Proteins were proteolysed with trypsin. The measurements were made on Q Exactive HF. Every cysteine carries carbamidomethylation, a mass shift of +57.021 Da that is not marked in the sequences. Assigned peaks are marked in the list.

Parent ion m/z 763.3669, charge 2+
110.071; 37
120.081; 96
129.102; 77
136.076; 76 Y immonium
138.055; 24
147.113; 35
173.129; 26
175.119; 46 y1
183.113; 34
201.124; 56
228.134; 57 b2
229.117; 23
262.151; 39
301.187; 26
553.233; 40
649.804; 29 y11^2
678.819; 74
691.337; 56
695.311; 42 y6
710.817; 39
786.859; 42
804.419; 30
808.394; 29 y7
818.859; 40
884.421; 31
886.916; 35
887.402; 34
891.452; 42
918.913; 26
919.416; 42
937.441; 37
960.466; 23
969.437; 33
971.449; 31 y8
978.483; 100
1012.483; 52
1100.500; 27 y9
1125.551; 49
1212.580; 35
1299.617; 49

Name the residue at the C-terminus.
Arginine, R.

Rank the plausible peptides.
LNPTEYITSTACR [almost certain]

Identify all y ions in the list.
y1, y6, y7, y8, y9 and y11.

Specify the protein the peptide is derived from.
SWI/SNF complex subunit SMARCC2 (A0A7M7H7W5), residues 499 to 511.